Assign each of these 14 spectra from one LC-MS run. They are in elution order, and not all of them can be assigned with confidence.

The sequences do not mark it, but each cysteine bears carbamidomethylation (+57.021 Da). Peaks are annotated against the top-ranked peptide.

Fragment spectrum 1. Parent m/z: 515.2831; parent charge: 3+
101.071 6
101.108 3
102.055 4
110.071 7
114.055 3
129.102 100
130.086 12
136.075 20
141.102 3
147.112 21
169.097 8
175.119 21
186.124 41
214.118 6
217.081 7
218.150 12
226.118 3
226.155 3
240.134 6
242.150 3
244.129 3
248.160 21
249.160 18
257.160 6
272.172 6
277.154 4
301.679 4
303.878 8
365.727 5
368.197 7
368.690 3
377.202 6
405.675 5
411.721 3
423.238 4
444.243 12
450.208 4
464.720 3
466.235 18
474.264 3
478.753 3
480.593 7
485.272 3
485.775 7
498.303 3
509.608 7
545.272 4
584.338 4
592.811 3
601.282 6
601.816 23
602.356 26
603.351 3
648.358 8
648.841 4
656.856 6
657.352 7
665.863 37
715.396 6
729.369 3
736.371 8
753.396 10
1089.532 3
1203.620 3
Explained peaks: 147.112: y1, 248.160: y2, 377.202: y3, 602.356: y5, 301.679: y5 2+, 365.727: y6 2+, 423.238: y7 2+, 1089.532: y9, 545.272: y9 2+, 601.816: y10 2+, 665.863: y11 2+, 444.243: y11 3+, 715.396: y12 2+, 214.118: b2, 648.841: b11 2+, 129.102: y1-H2O, 130.086: y1-NH3, 584.338: y5-H2O, 478.753: y8-H2O 2+, 592.811: y10-H2O 2+, 656.856: y11-H2O 2+, 657.352: y11-NH3 2+, 277.154: b5-NH3 2+, 186.124: a2, 509.608: precursor-NH3 3+, 226.155: int KP, 244.129: int DK, 101.108: imm. K, 102.055: imm. E
Sequence: NVKLN(+0.98)EDKPKETK
Match confidence: 95%
Elemental formula: C66H114N18O24
Theoretical neutral mass: 1542.8253 Da
Mass error: +1.4 ppm
Matched intensity: 61%
Cleavages seen: 10 of 12

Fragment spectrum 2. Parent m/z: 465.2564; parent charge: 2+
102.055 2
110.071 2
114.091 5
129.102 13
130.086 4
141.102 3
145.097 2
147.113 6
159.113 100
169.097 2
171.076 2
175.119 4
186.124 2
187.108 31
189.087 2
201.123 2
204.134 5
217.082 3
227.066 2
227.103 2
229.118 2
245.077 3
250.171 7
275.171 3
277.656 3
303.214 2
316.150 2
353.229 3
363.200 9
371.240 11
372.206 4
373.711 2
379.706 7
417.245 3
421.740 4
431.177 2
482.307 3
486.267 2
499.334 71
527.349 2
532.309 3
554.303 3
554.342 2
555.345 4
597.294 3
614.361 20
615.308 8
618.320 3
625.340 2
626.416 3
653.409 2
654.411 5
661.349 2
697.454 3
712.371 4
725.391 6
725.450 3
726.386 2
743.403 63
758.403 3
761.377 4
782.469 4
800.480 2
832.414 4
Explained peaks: 147.113: y1, 303.214: y2, 499.334: y4, 250.171: y4 2+, 614.361: y5, 743.403: y6, 372.206: y6 2+, 421.740: y7 2+, 187.108: b2, 316.150: b3, 431.177: b4, 129.102: y1-H2O, 130.086: y1-NH3, 482.307: y4-NH3, 725.391: y6-H2O, 363.200: y6-H2O 2+, 169.097: b2-H2O, 159.113: a2, 201.123: int VE-CO, 217.082: int ED-CO, 227.066: int ED-H2O, 229.118: int VE, 245.077: int ED, 353.229: int PVR, 102.055: imm. E
Sequence: SVEDPVRK
Match confidence: 99%
Elemental formula: C39H68N12O14
Theoretical neutral mass: 928.4978 Da
Mass error: +0.5 ppm
Matched intensity: 74%
Cleavages seen: 6 of 7

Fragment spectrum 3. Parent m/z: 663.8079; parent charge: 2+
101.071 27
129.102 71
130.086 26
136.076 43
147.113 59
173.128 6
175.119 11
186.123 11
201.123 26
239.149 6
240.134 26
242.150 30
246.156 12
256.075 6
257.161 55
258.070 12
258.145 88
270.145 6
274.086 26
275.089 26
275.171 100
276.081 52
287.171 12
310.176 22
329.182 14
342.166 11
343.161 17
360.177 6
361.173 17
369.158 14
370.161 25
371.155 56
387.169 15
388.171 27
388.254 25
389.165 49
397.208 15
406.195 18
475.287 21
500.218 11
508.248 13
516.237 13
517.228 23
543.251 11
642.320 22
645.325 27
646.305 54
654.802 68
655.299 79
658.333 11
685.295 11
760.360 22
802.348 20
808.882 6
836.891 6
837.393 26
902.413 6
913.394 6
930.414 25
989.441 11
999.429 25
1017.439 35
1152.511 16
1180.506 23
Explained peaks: 147.113: y1, 310.176: y2, 397.208: y3, 685.295: y5, 543.251: b4, 642.320: b5, 802.348: b6, 930.414: b7, 1017.439: b8, 1180.506: b9, 129.102: y1-H2O, 130.086: y1-NH3, 999.429: b8-H2O, 500.218: b8-H2O 2+, 101.071: a1, 902.413: a7, 989.441: a8, 1152.511: a9, 654.802: precursor-H2O 2+, 655.299: precursor-NH3 2+, 136.076: imm. Y
Sequence: QRQ(+0.98)EVCQSYK
Match confidence: 70%
Close rivals: Q(+0.98)RQEVCQSYK (prob. 30%)
These differ only in where the modification sits.

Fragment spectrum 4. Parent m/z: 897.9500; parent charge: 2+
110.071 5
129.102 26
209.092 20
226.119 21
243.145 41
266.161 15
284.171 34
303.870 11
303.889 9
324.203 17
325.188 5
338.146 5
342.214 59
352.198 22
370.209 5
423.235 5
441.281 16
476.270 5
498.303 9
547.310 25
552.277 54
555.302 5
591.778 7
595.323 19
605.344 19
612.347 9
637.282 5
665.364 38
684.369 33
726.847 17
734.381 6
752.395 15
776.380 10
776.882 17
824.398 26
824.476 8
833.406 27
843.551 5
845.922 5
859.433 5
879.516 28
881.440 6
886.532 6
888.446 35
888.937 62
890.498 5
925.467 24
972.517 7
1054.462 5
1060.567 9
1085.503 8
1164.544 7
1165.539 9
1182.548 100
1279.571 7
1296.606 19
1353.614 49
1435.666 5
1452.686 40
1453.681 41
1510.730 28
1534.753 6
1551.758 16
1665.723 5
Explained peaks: 284.171: y2, 555.302: y4, 925.467: y7, 1085.503: y8, 1182.548: y9, 591.778: y9 2+, 1296.606: y10, 1353.614: y11, 1452.686: y12, 726.847: y12 2+, 1551.758: y13, 776.380: y13 2+, 243.145: b2, 342.214: b3, 441.281: b4, 498.303: b5, 612.347: b6, 1510.730: b13, 824.398: b14 2+, 129.102: y1-H2O, 266.161: y2-H2O, 1164.544: y9-H2O, 1165.539: y9-NH3, 1279.571: y10-NH3, 1435.666: y12-NH3, 226.119: b2-NH3, 324.203: b3-H2O, 325.188: b3-NH3, 595.323: b6-NH3, 888.446: precursor-H2O 2+, 888.937: precursor-NH3 2+, 370.209: int VVGN, 110.071: imm. H, 776.882: y13 2+ 13C, 1453.681: y12 13C
Sequence: NKVVGNPCPICRDHK via the M+1 peak
Match confidence: 99%
Elemental formula: C74H124N26O22S2
Theoretical neutral mass: 1792.8825 Da
Matched intensity: 67%
Cleavages seen: 10 of 14

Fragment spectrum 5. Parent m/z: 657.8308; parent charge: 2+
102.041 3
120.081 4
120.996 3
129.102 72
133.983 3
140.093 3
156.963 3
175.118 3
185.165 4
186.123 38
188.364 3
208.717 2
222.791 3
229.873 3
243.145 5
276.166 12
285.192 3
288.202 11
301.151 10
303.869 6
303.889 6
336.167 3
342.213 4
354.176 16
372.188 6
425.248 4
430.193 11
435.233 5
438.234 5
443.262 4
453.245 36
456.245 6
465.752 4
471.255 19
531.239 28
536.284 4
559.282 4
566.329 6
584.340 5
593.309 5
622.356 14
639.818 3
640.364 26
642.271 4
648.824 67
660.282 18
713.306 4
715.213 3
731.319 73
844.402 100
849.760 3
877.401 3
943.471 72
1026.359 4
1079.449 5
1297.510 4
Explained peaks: 301.151: y3, 430.193: y4, 531.239: y5, 660.282: y6, 731.319: y7, 844.402: y8, 943.471: y9, 536.284: y10 2+, 593.309: y12 2+, 372.188: b4, 471.255: b5, 584.340: b6, 129.102: y1-H2O, 186.123: y2-H2O, 642.271: y6-H2O, 713.306: y7-H2O, 354.176: b4-H2O, 453.245: b5-H2O, 566.329: b6-H2O, 443.262: a5, 648.824: precursor-H2O 2+, 243.145: int GGK, 285.192: int GKV, 342.213: int GGKV
Sequence: EGGKVIAETEN(-17.03)GK
Match confidence: 75%

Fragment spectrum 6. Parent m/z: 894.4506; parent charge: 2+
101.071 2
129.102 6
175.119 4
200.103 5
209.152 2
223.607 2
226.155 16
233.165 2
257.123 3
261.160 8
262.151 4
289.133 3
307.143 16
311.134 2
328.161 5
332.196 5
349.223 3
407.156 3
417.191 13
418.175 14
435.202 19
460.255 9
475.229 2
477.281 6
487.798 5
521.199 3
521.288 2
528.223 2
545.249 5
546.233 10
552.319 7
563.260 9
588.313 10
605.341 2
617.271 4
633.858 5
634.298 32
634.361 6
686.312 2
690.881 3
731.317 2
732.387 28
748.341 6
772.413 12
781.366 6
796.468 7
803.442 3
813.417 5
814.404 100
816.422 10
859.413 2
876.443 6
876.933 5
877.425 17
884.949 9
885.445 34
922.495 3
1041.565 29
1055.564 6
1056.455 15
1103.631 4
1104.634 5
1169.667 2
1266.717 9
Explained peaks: 175.119: y1, 816.422: y7, 1041.565: y9, 521.288: y9 2+, 1169.667: y10, 1266.717: y11, 633.858: y11 2+, 690.881: y12 2+, 772.413: y13 2+, 885.445: precursor-H2O 2+, 634.361: y11 2+ 13C
Sequence: Q(+0.98)DYNPKPKPSNEITR
Match confidence: 65%
Close rivals: QDYNPKPKPSNEITR via the M+1 peak (prob. 25%)
A deamidated peptide is hard to tell from a heavier isotope of the unmodified one.

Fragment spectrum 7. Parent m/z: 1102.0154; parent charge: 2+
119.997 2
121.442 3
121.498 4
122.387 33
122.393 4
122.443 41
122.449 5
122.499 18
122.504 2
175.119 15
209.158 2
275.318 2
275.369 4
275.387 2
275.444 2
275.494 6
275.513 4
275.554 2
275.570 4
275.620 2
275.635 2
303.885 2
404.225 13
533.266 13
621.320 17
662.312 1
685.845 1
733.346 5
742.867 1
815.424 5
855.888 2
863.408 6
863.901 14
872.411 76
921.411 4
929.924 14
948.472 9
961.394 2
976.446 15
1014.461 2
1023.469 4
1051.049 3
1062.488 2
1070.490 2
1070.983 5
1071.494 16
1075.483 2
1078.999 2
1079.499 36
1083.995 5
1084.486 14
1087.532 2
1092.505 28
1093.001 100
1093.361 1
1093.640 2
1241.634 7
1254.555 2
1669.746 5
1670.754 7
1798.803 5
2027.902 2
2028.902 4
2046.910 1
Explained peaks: 175.119: y1, 404.225: y3, 533.266: y4, 662.312: y5, 733.346: y6, 948.472: y8, 1241.634: y10, 621.320: y10 2+, 685.845: y11 2+, 742.867: y12 2+, 872.411: y14 2+, 929.924: y15 2+, 961.394: b8, 1254.555: b10, 1669.746: b14, 1798.803: b15, 2027.902: b17, 1014.461: b17 2+, 863.408: y14-H2O 2+, 863.901: y14-NH3 2+, 921.411: y15-NH3 2+, 1092.505: precursor-H2O 2+, 1093.001: precursor-NH3 2+, 1670.754: b14 13C, 2028.902: b17 13C
Sequence: TLEDQMNEHRSKAEETQR via the M+1 peak
Match confidence: 99%
Elemental formula: C87H144N30O35S
Theoretical neutral mass: 2201.0131 Da
Matched intensity: 58%
Cleavages seen: 11 of 17

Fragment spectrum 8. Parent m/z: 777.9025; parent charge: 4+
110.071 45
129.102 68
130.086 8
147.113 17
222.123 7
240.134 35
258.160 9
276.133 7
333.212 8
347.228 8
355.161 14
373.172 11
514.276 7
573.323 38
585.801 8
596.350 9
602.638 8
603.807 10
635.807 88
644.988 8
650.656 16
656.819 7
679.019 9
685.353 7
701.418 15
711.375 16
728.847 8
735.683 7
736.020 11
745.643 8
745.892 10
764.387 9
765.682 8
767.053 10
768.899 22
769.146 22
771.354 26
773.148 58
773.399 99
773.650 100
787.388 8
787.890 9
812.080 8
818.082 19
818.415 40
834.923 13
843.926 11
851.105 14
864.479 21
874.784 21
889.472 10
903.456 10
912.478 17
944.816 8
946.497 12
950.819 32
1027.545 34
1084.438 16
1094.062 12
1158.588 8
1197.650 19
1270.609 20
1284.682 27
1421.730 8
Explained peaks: 147.113: y1, 347.228: y3, 573.323: y5, 701.418: y6, 864.479: y7, 1027.545: y8, 514.276: y8 2+, 1197.650: y10, 1284.682: y11, 1421.730: y12, 711.375: y12 2+, 889.472: y16 2+, 946.497: y17 2+, 1094.062: y20 2+, 818.082: y22 3+, 851.105: y23 3+, 874.784: y24 3+, 950.819: y26 3+, 373.172: b3, 787.388: b15 2+, 843.926: b16 2+, 129.102: y1-H2O, 130.086: y1-NH3, 240.134: b2-H2O, 355.161: b3-H2O, 656.819: b12-H2O 2+, 728.847: b14-H2O 2+, 834.923: b16-H2O 2+, 773.148: precursor-H2O 4+, 773.399: precursor-NH3 4+, 110.071: imm. H, 773.650: precursor-NH3 4+ 13C, 787.890: b15 2+ 13C, 818.415: y22 3+ 13C
Sequence: EKDLAVHQTGHNSGVIHSGIYYKPESLK via the M+1 peak
Match confidence: 98%
Elemental formula: C138H215N39O43
Theoretical neutral mass: 3106.5836 Da
Matched intensity: 68%
Cleavages seen: 18 of 27

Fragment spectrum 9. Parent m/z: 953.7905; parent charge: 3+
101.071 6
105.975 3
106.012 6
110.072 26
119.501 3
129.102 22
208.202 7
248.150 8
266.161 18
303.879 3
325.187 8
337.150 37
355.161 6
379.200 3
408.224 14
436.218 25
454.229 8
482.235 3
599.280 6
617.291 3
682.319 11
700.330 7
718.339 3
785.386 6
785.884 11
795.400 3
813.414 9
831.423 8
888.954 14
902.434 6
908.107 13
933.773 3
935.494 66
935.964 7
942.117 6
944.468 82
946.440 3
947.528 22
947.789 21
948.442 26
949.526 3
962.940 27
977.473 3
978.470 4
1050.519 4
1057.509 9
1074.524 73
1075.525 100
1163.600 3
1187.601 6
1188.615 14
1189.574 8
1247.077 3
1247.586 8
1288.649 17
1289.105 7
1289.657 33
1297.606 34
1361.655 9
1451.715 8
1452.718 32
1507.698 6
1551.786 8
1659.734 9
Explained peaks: 935.494: y8, 1050.519: y9, 1163.600: y10, 1507.698: y14, 1189.574: y21 2+, 1247.077: y22 2+, 1297.606: y23 2+, 1361.655: y24 2+, 908.107: y24 3+, 266.161: b2, 482.235: b4, 962.940: b17 2+, 1289.105: y23-NH3 2+, 248.150: b2-H2O, 1247.586: b22-NH3 2+, 947.789: precursor-H2O 3+, 110.072: imm. H
Sequence: HKTDLNHENLKGGDDLDPNYVLSSR, carrying a sodium ion in place of a proton (+21.982 Da) at an undetermined site
Match confidence: 40%

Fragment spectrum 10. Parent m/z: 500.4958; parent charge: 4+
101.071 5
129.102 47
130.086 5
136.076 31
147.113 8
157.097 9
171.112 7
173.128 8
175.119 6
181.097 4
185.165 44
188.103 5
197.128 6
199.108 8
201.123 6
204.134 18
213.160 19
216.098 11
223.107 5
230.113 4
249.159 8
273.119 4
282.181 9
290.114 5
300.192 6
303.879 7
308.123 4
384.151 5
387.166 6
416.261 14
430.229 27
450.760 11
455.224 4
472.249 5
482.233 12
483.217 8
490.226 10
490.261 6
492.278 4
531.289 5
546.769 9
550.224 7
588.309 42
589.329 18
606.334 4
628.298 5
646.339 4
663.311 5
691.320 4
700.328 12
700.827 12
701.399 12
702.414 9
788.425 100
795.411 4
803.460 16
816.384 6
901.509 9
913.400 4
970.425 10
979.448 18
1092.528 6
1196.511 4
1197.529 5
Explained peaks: 147.113: y1, 204.134: y2, 430.229: y4, 816.384: y7, 979.448: y8, 490.226: y8 2+, 1092.528: y9, 546.769: y9 2+, 628.298: y10 2+, 700.328: y12 2+, 157.097: b2, 130.086: y1-NH3, 691.320: y12-H2O 2+, 482.233: b6-H2O, 483.217: b6-NH3, 129.102: a2, 230.113: int TGA, 273.119: int NTG, 290.114: int GSY-H2O, 308.123: int GSY, 550.224: int YDRD, 136.076: imm. Y, 700.827: y12 2+ 13C
Sequence: GVNTGAVGSYIYDRDPEGK via the M+1 peak
Match confidence: 99%
Elemental formula: C86H132N24O31
Theoretical neutral mass: 1996.9490 Da
Matched intensity: 37%
Cleavages seen: 9 of 18

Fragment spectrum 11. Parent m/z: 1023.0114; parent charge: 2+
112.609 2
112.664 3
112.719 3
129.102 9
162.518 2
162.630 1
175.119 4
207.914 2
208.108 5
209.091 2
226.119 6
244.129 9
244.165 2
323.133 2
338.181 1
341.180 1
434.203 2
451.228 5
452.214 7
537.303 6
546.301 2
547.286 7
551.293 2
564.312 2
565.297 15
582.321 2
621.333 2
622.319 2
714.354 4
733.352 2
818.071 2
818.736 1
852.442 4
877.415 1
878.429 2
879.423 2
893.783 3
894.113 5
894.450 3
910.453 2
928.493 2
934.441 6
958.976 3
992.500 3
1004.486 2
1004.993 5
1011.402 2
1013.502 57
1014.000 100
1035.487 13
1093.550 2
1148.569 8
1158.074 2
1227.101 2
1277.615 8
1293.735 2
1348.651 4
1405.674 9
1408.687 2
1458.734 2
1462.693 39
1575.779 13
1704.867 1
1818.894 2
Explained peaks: 175.119: y1, 338.181: y2, 551.293: y4, 714.354: y5, 877.415: y6, 934.441: y7, 1035.487: y8, 1148.569: y9, 1277.615: y10, 1348.651: y11, 1405.674: y12, 1462.693: y13, 1575.779: y14, 852.442: y15 2+, 1818.894: y16, 226.119: b2, 582.321: b5, 208.108: b2-H2O, 209.091: b2-NH3, 323.133: b3-H2O, 451.228: b4-H2O, 452.214: b4-NH3, 564.312: b5-H2O, 565.297: b5-NH3, 621.333: b6-H2O, 622.319: b6-NH3, 878.429: b9-H2O, 879.423: b9-NH3, 992.500: b10-NH3, 1093.550: b11-NH3, 1013.502: precursor-H2O 2+, 1014.000: precursor-NH3 2+, 244.129: int DK, 341.180: int PDK
Sequence: QPDKIGGAEITGYYVNYR via the M+1 peak
Match confidence: 99%
Elemental formula: C92H138N24O29
Theoretical neutral mass: 2043.0062 Da
Matched intensity: 81%
Cleavages seen: 15 of 17

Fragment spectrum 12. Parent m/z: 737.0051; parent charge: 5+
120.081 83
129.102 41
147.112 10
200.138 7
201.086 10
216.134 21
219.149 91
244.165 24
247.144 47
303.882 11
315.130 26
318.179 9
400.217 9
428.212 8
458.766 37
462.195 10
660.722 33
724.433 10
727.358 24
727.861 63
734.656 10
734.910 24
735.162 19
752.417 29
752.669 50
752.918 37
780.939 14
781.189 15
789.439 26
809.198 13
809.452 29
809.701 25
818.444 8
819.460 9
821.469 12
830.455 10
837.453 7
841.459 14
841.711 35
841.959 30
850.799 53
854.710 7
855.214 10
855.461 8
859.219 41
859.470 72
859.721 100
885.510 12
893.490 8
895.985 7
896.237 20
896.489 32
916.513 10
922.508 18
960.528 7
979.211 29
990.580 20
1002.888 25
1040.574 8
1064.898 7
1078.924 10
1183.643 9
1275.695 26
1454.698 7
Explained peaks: 147.112: y1, 244.165: y2, 819.460: y8, 916.513: y9, 458.766: y9 2+, 821.469: y15 2+, 885.510: y16 2+, 990.580: y18 2+, 660.722: y18 3+, 1183.643: y22 2+, 789.439: y22 3+, 818.444: y23 3+, 1275.695: y24 2+, 850.799: y24 3+, 893.490: y25 3+, 922.508: y26 3+, 979.211: y28 3+, 1002.888: y29 3+, 1040.574: y30 3+, 247.144: b2, 318.179: b3, 129.102: y1-H2O, 219.149: a2, 315.130: int AEN, 400.217: int SKPS, 428.212: int AENL, 462.195: int FAEN, 120.081: imm. F
Sequence: VFAENLAGLSKPSPSSDPIKACRPIKPPGPPINPK via the M+1 peak
Match confidence: 85%
Close rivals: VFAEN(+0.98)LAGLSKPSPSSDPIKACRPIKPPGPPINPK (prob. 15%)
A deamidated peptide is hard to tell from a heavier isotope of the unmodified one.
Elemental formula: C166H271N45O47S
Theoretical neutral mass: 3678.9920 Da
Matched intensity: 46%
Cleavages seen: 17 of 34

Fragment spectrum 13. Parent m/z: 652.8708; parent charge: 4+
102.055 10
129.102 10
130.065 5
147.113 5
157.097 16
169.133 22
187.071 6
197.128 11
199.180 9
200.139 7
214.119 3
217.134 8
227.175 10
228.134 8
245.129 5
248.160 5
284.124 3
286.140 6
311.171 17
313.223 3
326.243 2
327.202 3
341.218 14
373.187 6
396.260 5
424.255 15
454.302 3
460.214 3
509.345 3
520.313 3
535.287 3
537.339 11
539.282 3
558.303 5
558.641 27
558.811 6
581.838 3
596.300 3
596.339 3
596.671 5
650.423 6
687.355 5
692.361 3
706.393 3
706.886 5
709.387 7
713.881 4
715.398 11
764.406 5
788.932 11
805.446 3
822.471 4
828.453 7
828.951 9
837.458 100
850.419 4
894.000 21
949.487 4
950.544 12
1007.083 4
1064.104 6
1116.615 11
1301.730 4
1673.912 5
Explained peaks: 147.113: y1, 248.160: y2, 539.282: y4, 1116.615: y9, 558.811: y9 2+, 1301.730: y11, 715.398: y12 2+, 788.932: y13 2+, 1673.912: y14, 837.458: y14 2+, 558.641: y14 3+, 894.000: y15 2+, 596.339: y15 3+, 950.544: y16 2+, 1007.083: y17 2+, 1064.104: y18 2+, 157.097: b2, 286.140: b3, 596.300: b6, 709.387: b7, 822.471: b8, 706.393: y12-H2O 2+, 706.886: y12-NH3 2+, 828.453: y14-H2O 2+, 828.951: y14-NH3 2+, 692.361: b7-NH3, 805.446: b8-NH3, 129.102: a2, 169.133: int PV-CO, 187.071: int GE, 197.128: int PV, 199.180: int LL-CO, 200.139: int NL-CO, 214.119: int VN, 217.134: int PF-CO, 227.175: int LL, 228.134: int NL, 245.129: int PF, 284.124: int GEP, 311.171: int PVN, 327.202: int VNL, 341.218: int NLL, 373.187: int PFQ, 424.255: int PVNL, 454.302: int NLLI, 537.339: int PVNLL, 558.303: int PFQGK, 650.423: int PVNLLI, 102.055: imm. E, 596.671: y15 3+ 13C
Sequence: VGEPVNLLIPFQGKPRPQVTW(+3.99)TK
Match confidence: 80%

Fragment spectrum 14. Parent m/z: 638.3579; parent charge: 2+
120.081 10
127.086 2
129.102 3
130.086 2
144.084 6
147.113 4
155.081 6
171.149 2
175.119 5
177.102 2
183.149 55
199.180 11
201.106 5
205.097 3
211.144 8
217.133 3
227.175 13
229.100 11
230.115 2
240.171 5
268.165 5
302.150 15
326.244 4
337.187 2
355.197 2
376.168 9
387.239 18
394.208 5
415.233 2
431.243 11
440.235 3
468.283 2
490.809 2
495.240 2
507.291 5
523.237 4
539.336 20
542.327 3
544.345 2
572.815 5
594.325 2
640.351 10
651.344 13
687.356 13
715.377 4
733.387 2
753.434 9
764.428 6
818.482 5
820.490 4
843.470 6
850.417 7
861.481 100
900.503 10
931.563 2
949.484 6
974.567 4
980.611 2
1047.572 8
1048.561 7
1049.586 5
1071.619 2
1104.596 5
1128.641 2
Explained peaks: 147.113: y1, 337.187: y2, 394.208: y3, 507.291: y4, 594.325: y5, 651.344: y6, 764.428: y7, 861.481: y8, 431.243: y8 2+, 974.567: y9, 1071.619: y10, 1128.641: y11, 205.097: b2, 302.150: b3, 415.233: b4, 129.102: y1-H2O, 130.086: y1-NH3, 843.470: y8-H2O, 177.102: a2, 387.239: a4, 268.165: int GPI, 355.197: int PLGS, 468.283: int PLGSL, 120.081: imm. F
Sequence: FGPIPLGSLGW(+3.99)K
Match confidence: 90%
Elemental formula: C62H94N14O15
Theoretical neutral mass: 1274.7023 Da
Mass error: -0.8 ppm
Matched intensity: 44%
Cleavages seen: 11 of 11

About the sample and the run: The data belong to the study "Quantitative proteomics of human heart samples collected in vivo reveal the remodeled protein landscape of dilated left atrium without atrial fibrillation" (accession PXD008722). The sample was sourced from Homo sapiens. Sample conditions: material: right atrium biopsy; clinical group: mitral valve regurgitation; fraction: 7. Cleaved with trypsin. These are HCD spectra acquired on Q Exactive.